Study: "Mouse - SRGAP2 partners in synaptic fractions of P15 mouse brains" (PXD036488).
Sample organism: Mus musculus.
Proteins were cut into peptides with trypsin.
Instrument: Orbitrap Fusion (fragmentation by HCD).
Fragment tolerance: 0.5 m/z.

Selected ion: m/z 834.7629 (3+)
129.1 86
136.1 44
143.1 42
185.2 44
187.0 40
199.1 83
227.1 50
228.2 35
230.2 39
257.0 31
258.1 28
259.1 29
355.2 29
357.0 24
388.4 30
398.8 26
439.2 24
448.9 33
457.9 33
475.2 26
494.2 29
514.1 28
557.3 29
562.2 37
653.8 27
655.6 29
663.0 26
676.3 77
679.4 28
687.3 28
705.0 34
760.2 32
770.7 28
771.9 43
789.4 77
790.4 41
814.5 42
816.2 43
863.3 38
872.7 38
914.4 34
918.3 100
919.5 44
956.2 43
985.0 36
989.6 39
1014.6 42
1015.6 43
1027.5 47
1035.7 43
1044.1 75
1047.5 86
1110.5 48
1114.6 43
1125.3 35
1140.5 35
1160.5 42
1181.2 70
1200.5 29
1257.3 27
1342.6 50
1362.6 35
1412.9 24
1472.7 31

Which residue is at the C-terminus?
Lysine, i.e. K.

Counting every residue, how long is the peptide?
23 residues.

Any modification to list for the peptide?
No, nothing to report.

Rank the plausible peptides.
1. AASDANLDRLLSDLEELNSSIQK, 99%

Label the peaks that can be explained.
ion	m/z
y(3)	388.4
y(4)	475.2
y(5)	562.2
y(6)	676.3
y(7)	789.4
y(8)	918.3
y(9)	1047.5
y(10)	1160.5
y(12)	1362.6
y(18)²⁺	1044.1
b(2)	143.1
b(3)	230.2
b(9)	914.4
b(9)²⁺	457.9
b(10)	1027.5
b(10)²⁺	514.1
b(11)	1140.5
b(13)	1342.6
b(19)²⁺	1014.6
b(21)²⁺	1114.6
y(1)-H2O	129.1
b(13)-H2O²⁺	663.0
y(7) 13C	790.4
y(8) 13C	919.5

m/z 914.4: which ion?
m/z 914.4 corresponds to b(9), i.e. the first 9 residues (AASDANLDR), charge 1+.